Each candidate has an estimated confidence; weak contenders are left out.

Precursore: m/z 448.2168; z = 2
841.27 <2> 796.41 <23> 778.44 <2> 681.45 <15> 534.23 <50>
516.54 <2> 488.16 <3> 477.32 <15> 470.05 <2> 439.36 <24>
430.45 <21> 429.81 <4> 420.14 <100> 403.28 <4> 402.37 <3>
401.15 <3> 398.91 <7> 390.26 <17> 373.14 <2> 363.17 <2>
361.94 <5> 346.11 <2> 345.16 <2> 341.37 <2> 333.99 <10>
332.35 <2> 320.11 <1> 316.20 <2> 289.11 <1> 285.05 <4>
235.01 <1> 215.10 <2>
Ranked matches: {"VN[Deamidated]FGSGGTR": 0.99}
Elemental formula: C37H58N12O14
Calculated monoisotopic mass: 894.4195 Da
Mass error: -0.6 ppm
From protein: Uncharacterized protein (TNCV_844402, A0A8X7BK12)
Location: 102-110
Residues the ladder does not order: G6-R9
Interpreted peaks: b2 = 215.10, b3-NH3 = 345.16, y4 = 390.26, y8++ = 398.91, b4-H2O = 401.15, precursor-H2O++ = 439.36, y5 = 477.32, b5-H2O = 488.16, y6 = 534.23, y7 = 681.45, y8-H2O = 778.44, y8 = 796.41

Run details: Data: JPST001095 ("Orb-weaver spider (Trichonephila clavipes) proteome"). Material from Trichonephila clavipes was analysed. Sample details: material: dragline silk. Enzymatic digestion was performed using trypsin. Recorded on LTQ Orbitrap. Low-resolution MS/MS; allow 0.5 m/z on fragment masses.